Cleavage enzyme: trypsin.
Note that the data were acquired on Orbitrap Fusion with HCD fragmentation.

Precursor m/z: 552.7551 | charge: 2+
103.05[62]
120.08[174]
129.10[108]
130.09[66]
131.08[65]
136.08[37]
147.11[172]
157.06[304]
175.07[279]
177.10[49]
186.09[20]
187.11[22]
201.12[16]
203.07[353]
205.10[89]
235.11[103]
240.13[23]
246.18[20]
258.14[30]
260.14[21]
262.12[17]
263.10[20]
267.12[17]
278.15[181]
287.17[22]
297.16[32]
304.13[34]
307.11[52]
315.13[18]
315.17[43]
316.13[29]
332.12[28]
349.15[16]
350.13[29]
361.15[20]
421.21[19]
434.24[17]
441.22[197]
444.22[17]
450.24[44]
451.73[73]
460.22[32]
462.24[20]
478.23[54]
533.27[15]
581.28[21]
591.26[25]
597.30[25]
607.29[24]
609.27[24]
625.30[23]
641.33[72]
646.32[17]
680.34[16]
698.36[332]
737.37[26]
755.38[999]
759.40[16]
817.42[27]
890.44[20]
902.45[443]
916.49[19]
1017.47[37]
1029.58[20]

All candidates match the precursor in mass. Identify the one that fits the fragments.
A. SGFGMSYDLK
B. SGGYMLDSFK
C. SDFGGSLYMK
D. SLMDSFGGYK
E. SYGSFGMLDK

Answer: C
The matched b and y ions number 3 for A, 3 for B, 11 for C, 3 for D and 2 for E.

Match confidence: 99%
Fragment assignments: immonium F (120.08) | y1-18 (129.10) | y1-17 (130.09) | immonium Y (136.08) | y1 (147.11) | a2 (175.07) | internal-FG-28 (177.10) | internal-SL (201.12) | b2 (203.07) | internal-FG (205.10) | internal-DF-28 (235.11) | internal-GSL-18 (240.13) | internal-GSL (258.14) | y2-18 (260.14) | internal-FGG (262.12) | internal-DF (263.10) | y2 (278.15) | internal-GGSL (315.17) | b3-18 (332.12) | internal-FGGS (349.15) | b3 (350.13) | internal-GSLY (421.21) | y3 (441.22) | y8^2 (451.73) | y5 (641.33) | y6-18 (680.34) | y6 (698.36) | y7-18 (737.37) | y7 (755.38) | y8 (902.45) | y9 (1017.47)